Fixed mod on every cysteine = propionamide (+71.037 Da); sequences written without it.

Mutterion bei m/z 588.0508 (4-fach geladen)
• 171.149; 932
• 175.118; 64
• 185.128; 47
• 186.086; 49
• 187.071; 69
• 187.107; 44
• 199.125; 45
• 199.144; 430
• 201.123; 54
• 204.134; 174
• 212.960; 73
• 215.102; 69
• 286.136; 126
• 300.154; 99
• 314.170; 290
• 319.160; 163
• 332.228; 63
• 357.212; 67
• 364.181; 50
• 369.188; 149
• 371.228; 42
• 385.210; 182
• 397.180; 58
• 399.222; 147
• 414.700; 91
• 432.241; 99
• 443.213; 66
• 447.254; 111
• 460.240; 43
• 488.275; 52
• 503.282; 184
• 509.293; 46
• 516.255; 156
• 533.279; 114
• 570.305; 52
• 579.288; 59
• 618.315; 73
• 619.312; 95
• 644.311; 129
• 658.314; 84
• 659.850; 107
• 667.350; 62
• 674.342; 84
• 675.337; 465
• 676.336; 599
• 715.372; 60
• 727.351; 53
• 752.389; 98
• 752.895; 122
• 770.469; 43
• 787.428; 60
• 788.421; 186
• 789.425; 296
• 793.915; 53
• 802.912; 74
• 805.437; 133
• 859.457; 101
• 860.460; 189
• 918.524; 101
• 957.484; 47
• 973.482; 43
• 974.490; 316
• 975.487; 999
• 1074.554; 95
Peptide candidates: {"RPDFQTTGQWDVITEKDGKK": 0.99}
Formula: C103H161N29O34
Bonds covered: 11 of 19
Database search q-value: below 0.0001
Organism: Bos taurus
Neutral mass: 2348.174 Da
Fragment matches: b4 (516.26) | b3 (369.19) | y7 (805.44) | b5 (644.31) | y13++ isotope (752.90) | y4 (447.25) | y11++ (659.85) | y8 (918.52) | y13++ (752.39) | b7-H2O++ (414.70) | y14++ (802.91) | b8-H2O++ (443.21) | y3 (332.23) | y7-H2O (787.43) | y12-NH3++ (715.37) | b6-H2O (727.35) | y14-H2O++ (793.92) | b6-H2O++ (364.18) | y9++ (509.29)

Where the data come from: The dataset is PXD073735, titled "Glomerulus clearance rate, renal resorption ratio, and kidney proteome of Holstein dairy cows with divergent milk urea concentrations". Species of origin: Bos taurus. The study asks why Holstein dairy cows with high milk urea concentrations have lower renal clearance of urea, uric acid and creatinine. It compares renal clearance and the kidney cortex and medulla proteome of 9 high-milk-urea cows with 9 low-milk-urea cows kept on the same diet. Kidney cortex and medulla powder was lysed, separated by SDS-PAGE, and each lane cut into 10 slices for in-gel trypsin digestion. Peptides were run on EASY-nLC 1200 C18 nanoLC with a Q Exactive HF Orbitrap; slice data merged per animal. Sample conditions: strain: German Holstein; material: kidney cortex and medulla; medium: total mixed ration, 15% crude protein. The protease used was trypsin. Note that the instrument was Q Exactive HF.